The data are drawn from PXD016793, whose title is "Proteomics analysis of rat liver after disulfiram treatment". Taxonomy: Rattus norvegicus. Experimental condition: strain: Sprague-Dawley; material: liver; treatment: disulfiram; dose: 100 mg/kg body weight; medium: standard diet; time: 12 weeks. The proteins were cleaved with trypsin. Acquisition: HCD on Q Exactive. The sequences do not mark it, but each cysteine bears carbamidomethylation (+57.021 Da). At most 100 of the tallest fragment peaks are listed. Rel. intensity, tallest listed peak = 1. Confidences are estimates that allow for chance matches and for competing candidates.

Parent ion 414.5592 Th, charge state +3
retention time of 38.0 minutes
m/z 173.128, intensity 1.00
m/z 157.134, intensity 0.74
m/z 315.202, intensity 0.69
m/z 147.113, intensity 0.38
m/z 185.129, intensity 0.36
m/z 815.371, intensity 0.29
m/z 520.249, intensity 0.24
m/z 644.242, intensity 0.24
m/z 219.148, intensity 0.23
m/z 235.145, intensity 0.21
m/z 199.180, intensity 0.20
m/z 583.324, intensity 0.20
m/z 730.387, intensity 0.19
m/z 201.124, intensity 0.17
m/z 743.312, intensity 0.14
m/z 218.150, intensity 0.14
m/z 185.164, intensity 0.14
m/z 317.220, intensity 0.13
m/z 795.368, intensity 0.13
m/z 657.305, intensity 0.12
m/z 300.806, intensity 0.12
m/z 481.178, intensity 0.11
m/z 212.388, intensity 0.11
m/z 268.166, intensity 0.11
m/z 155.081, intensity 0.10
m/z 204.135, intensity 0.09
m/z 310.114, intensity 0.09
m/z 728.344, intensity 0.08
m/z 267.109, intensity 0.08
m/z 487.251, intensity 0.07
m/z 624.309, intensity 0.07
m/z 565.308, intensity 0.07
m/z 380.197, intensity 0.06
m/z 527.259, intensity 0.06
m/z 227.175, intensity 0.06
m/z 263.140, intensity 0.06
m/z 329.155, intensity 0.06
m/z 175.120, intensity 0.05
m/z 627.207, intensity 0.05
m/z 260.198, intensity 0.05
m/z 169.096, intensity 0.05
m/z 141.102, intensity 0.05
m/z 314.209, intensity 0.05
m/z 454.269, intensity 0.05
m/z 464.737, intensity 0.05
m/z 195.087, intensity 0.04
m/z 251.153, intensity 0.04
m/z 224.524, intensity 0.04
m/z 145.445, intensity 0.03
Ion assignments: 173.128 is a2, 175.120 is y1, 201.124 is b2, 314.209 is b3, 329.155 is y6(2+), 464.737 is y9(2+), 520.249 is y5, 657.305 is y6, 728.344 is y7, 815.371 is y8
Interpretation: TVLISAHGNSSR
How sure: 0.99
Other contenders: none
Mods: none; Theoretical neutral mass: 1240.6524 Da; Precursor mass error: +2.7 ppm; Explained intensity: 27%; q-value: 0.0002; From protein: Phosphoglycerate mutase (Bpgm, Q7TP58); Residues: 182-193